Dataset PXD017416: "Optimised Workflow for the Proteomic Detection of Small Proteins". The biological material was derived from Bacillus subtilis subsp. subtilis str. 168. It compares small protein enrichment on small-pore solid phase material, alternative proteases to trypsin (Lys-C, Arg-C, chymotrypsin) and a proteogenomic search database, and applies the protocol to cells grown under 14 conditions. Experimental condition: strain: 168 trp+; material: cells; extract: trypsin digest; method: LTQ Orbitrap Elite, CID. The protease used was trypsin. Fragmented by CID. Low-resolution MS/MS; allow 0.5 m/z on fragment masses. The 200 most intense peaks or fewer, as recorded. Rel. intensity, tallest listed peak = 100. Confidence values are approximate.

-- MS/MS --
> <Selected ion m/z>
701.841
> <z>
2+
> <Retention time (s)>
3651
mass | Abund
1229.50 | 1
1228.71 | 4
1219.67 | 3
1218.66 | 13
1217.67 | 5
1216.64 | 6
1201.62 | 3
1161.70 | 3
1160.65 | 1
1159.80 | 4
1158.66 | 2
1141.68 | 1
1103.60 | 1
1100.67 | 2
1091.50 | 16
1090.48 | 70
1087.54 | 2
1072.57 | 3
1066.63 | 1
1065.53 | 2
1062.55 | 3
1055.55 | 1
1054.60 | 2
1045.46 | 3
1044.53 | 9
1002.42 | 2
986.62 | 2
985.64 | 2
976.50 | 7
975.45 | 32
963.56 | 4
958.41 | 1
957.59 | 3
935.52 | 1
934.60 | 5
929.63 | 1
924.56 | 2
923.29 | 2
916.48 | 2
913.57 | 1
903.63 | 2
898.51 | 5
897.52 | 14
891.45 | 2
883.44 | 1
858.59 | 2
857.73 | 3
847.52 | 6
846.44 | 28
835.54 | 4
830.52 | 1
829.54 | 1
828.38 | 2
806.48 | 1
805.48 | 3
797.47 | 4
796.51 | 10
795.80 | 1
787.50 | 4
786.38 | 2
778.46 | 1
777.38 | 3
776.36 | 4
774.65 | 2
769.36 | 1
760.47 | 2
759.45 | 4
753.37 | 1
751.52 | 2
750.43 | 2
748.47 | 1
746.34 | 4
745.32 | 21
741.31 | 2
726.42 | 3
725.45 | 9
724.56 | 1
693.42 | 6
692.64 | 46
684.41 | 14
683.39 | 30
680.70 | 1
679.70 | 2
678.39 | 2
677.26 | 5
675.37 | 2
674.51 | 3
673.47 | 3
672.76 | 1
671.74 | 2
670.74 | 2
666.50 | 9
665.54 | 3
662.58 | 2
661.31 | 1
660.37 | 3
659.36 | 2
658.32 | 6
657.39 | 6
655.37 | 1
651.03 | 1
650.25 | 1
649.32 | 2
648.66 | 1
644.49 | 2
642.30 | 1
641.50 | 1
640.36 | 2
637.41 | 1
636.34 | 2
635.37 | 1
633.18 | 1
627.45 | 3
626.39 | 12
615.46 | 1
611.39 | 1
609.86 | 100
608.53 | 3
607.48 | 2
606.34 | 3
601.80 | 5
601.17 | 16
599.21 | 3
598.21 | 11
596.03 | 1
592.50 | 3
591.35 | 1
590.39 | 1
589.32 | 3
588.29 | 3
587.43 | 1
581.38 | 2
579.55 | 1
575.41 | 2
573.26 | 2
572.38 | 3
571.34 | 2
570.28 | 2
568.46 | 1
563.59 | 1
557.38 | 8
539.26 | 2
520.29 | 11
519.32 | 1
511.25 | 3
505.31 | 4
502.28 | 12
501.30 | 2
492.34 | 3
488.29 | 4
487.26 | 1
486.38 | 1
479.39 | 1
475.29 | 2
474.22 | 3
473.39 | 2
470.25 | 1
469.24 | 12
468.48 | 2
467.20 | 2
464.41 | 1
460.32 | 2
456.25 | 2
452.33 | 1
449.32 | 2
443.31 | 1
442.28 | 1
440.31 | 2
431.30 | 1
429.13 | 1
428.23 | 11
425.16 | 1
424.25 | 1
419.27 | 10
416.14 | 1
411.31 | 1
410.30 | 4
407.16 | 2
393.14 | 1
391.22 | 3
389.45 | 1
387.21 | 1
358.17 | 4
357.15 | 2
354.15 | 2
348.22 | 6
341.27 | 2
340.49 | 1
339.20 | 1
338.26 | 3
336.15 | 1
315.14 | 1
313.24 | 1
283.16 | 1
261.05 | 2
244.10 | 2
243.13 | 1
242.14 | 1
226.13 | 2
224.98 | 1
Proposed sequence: ALKDETFEMYR
Conf.: 99%
Modified residues: none
Calculated mass: 1401.6599 Da
Bond coverage: 10 of 10
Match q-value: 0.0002
Protein match: Cell wall-associated protease (wprA, P54423)
Species: Bacillus subtilis
Neutral mass: 1401.667 Da
Marked peaks: 338.26 y2, 410.30 b4-H2O, 428.23 b4, 429.13 b4 isotope, 469.24 y3, 470.25 y3 isotope, 539.26 b5-H2O, 557.38 b5, 598.21 y4, 599.21 y4 isotope, 609.86 y9++, 640.36 b6-H2O, 641.50 b6-H2O isotope, 658.32 b6, 659.36 b6 isotope, 666.50 y10++, 692.64 p-H2O++, 745.32 y5, 746.34 y5 isotope, 787.50 b7-H2O, 805.48 b7, 806.48 b7 isotope, 846.44 y6, 847.52 y6 isotope, 916.48 b8-H2O, 934.60 b8, 935.52 b8 isotope, 975.45 y7, 976.50 y7 isotope, 1090.48 y8, 1091.50 y8 isotope, 1218.66 y9, 1219.67 y9 isotope, 1228.71 b10